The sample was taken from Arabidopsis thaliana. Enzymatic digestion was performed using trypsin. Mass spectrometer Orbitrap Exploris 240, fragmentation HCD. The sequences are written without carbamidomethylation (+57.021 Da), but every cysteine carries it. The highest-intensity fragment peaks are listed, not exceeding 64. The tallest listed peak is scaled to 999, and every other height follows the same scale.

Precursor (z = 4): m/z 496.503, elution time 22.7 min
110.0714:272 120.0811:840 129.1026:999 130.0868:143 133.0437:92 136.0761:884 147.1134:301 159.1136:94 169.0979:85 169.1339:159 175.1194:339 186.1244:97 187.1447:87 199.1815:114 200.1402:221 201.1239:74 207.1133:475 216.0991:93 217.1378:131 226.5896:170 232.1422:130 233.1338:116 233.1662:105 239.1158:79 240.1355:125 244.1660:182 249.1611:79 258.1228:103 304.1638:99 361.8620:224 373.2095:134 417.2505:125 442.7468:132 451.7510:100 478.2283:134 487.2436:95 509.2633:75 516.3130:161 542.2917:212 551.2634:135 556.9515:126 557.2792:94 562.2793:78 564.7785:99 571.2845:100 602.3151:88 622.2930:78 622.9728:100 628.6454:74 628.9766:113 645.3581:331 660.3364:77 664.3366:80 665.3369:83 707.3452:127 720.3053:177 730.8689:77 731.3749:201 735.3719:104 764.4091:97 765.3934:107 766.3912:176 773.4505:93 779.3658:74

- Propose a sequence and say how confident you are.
  VNTHASNLEDEKEVLQ(+0.98)R (confidence 0.99)

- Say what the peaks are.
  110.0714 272 immonium H
120.0811 840 ?
129.1026 999 ?
130.0868 143 ?
133.0437 92 ?
136.0761 884 ?
147.1134 301 ?
159.1136 94 ?
169.0979 85 ?
169.1339 159 ?
175.1194 339 y1
186.1244 97 a2
187.1447 87 ?
199.1815 114 ?
200.1402 221 ?
201.1239 74 ?
207.1133 475 ?
216.0991 93 ?
217.1378 131 ?
226.5896 170 ?
232.1422 130 ?
233.1338 116 ?
233.1662 105 ?
239.1158 79 ?
240.1355 125 ?
244.1660 182 ?
249.1611 79 ?
258.1228 103 ?
304.1638 99 y2
361.8620 224 ?
373.2095 134 ?
417.2505 125 y3
442.7468 132 y7-H2O 2+
451.7510 100 y7 2+
478.2283 134 ?
487.2436 95 ?
509.2633 75 y8 2+
516.3130 161 y4
542.2917 212 ?
551.2634 135 ?
556.9515 126 y14 3+
557.2792 94 ?
562.2793 78 ?
564.7785 99 y9-H2O 2+
571.2845 100 ?
602.3151 88 ?
622.2930 78 ?
622.9728 100 ?
628.6454 74 y16 3+
628.9766 113 y16 3+ M+1
645.3581 331 y5
660.3364 77 ?
664.3366 80 ?
665.3369 83 ?
707.3452 127 ?
720.3053 177 ?
730.8689 77 y12 2+
731.3749 201 ?
735.3719 104 ?
764.4091 97 ?
765.3934 107 ?
766.3912 176 y13 2+
773.4505 93 y6
779.3658 74 ?

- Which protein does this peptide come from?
  MAR-binding filament-like protein 1 (MFP1, Q9LW85), residues 618 to 634; it is shared, with other genes numbering 2.

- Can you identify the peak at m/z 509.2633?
  m/z 509.2633 is y8 2+: the last 8 residues (DEKEVLQR), charge 2+.

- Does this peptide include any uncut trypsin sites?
  1 found, after K12.